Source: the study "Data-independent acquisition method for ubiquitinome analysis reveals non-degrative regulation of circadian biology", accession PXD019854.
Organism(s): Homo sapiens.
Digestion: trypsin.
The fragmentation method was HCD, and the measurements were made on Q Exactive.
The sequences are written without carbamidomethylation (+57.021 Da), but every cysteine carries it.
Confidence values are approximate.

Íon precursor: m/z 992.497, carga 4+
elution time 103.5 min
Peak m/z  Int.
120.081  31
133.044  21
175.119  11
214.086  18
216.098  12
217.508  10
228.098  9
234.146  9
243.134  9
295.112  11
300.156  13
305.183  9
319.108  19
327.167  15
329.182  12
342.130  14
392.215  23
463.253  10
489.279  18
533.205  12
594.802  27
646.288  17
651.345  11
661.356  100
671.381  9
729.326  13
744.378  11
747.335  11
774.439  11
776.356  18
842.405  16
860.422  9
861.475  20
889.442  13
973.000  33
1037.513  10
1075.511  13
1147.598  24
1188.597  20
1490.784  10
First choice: TGCVDLTITNLLEGAVAFM(ox)PEDITK(gg)GTQSLPTASASK
Conf.: 99%
Runners-up: none in contention
Chemical formula: C169H280N44O61S2
Calculated mass: 3965.9602 Da
Explained intensity: 77%
Bonds covered: 18 of 36
Protein: Lipid droplet-regulating VLDL assembly factor AUP1 (AUP1, Q9Y679)
Residues: 323-359
Measured neutral mass: 3965.959 Da
Order taken from the database: T1-C3, V4-D5, T9-N10, E13-M19, P20-I23, T24-K25, G26-Q28, P31-T32, S36-K37
Peak identities: 120.08 immonium F, 133.04 immonium C(cam), 216.10 internal-TN, 234.15 y2, 243.13 internal-LE, 295.11 internal-FM(ox), 300.16 internal-LEG, 305.18 y3, 319.11 b3, 329.18 internal-ITN, 342.13 internal-PED, 392.22 y4, 463.25 y5, 533.21 b5, 646.29 b6, 661.36 y7, 729.33 b7-H2O, 747.34 b7, 774.44 y8, 842.41 b8-H2O, 860.42 b8, 861.48 y9, 889.44 y25+++, 973.00 y18++, 1037.51 y19-H2O++, 1075.51 b10, 1147.60 y12, 1188.60 b11, 1490.78 y14